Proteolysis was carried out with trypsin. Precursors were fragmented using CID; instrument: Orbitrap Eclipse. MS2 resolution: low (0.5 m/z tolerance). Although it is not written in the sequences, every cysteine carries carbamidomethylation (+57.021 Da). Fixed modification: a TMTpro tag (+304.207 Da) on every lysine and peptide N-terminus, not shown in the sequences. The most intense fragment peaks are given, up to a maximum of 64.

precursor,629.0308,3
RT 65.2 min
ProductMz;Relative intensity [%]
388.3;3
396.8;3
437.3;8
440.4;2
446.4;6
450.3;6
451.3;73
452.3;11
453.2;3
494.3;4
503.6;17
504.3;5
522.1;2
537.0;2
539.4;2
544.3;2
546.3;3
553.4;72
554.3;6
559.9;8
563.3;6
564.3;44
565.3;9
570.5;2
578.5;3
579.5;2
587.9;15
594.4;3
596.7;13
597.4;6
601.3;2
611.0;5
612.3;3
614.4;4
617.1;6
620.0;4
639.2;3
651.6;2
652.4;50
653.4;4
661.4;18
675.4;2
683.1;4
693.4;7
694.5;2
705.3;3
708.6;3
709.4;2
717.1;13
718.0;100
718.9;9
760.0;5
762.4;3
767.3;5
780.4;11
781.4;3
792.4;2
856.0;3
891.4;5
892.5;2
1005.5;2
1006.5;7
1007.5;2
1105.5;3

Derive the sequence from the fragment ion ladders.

The precursor at m/z 629.0308 with charge 3+ has a neutral mass of 1884.071 Da.

Beginning at water plus a proton (19.018), read the y ions from the C-terminus:
y1 451.3: +432.3 = K(+304.21)
y2 564.3: +113.0 = L/I
y3 693.4: +129.1 = E
y4 780.4: +87.0 = S
From: last y ion; to: whole peptide (MH+); difference: 1104.7 = a gap, left open

b series, N-terminal end first, starting from the mass of a proton (1.007):
b ion 705.3: +704.3 = a gap, left open
b ion 792.4: +87.1 = S
b ion 891.4: +99.0 = V
b ion 1006.5: +115.1 = D
b ion 1105.5: +99.0 = V

Together the steps give [704.3 Da]SVDVSELK, with each open stretch written as its mass. Leu and Ile weigh the same, so both are written L.

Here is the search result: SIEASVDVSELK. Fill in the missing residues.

704.3 = [+304.2071]-SIEA (calculated 704.403)
Peptide mass: 1884.070 Da (calculated).

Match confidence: 0.99
Explained peaks: {"446.4": "b6^2+", "451.3": "y1", "452.3": "y1 13C", "503.6": "b7^2+", "546.3": "y2-H2O", "553.4": "b8^2+", "564.3": "y2", "565.3": "y2 13C", "587.9": "b9-H2O^2+", "596.7": "b9^2+", "652.4": "b10-H2O^2+", "661.4": "b10^2+", "693.4": "y3", "694.5": "y3 13C", "705.3": "b4", "718.0": "b11^2+", "762.4": "y4-H2O", "780.4": "y4", "781.4": "y4 13C", "792.4": "b5", "891.4": "b6", "892.5": "b6 13C", "1006.5": "b7", "1007.5": "b7 13C", "1105.5": "b8"}